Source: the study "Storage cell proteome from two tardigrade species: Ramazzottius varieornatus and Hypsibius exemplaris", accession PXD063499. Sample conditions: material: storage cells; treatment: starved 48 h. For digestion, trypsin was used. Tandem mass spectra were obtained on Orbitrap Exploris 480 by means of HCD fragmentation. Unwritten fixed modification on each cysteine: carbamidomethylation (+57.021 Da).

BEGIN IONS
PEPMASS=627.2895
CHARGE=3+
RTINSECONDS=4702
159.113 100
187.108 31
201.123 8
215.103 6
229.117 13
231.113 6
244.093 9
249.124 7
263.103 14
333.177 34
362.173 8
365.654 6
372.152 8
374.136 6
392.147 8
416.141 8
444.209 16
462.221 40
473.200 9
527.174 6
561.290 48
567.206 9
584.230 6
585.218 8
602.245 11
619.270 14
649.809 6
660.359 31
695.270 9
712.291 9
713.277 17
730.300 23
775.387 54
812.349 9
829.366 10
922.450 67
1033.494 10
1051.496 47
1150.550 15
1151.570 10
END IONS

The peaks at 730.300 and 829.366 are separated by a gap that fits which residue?
Gap of 99.066 observed, consistent with residue mass 99.068 for valine (V).

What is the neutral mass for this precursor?
1878.847 Da, from (m/z − 1.00728) × 3.

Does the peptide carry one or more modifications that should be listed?
Nope.

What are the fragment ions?
333.177 (y3 +GEK), 462.221 (y4 +E), 561.290 (y5 +V), 660.359 (y6 +V), 775.387 (y7 +D), 922.450 (y8 +F), 1051.496 (y9 +E), 1150.550 (y10 +V), 187.108 (b2 +SV), 473.200 (b5 +GDN), 602.245 (b6 +E), 730.300 (b7 +Q), 829.366 (b8 +V), 444.209 (y4-H2O), 1033.494 (y9-H2O), 584.230 (b6-H2O), 585.218 (b6-NH3), 712.291 (b7-H2O), 713.277 (b7-NH3), 812.349 (b8-NH3), 159.113 (a2), 201.123 (internal VE-CO), 215.103 (internal DV), 229.117 (internal VE), 244.093 (internal NE), 263.103 (internal FD), 362.173 (internal FDV), 372.152 (internal NEQ), 374.136 (internal EFD-H2O), 392.147 (internal EFD), 416.141 (internal GDNE)

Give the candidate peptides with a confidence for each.
SVGDNEQVEFDVVEGEK 0.99

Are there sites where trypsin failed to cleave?
It has none.

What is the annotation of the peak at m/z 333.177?
At m/z 333.177 the ion is y3, which denotes the last 3 residues (GEK), charge 1+.

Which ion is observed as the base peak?
mz=159.113; ion=a2; description=the first 2 residues (SV), charge 1+, minus CO